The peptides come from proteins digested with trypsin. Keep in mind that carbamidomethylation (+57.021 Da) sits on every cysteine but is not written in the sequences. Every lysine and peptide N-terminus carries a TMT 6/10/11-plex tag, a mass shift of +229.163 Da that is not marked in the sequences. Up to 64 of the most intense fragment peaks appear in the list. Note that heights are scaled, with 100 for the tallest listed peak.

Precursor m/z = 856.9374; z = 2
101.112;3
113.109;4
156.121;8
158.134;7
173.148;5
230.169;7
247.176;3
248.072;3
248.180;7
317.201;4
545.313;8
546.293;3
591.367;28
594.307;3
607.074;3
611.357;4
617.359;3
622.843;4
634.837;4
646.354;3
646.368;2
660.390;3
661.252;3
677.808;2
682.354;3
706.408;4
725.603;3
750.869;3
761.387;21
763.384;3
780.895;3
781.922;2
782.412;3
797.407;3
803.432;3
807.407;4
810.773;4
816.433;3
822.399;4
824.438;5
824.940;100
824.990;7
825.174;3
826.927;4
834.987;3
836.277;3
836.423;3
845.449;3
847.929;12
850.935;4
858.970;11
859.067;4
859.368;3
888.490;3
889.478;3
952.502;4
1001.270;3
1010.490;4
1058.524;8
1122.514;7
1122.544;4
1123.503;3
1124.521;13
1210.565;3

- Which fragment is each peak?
  591.367 is y3, 952.502 is y6, 317.201 is b1, 545.313 is b3, 646.354 is b4, 761.387 is b5, 1122.514 is b8, 1058.524 is b8-CH4SO, 824.940 is precursor-CH4SO^2+, 847.929 is precursor-H2O^2+, 230.169 is cleaved tag

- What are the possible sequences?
  1) SEVTDM[Oxidation]VN[Deamidated]SQK (fairly high, 95%)

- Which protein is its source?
  Uncharacterized protein (HaLaN_23524, A0A699ZSB1, Haematococcus lacustris), residues 53 to 63.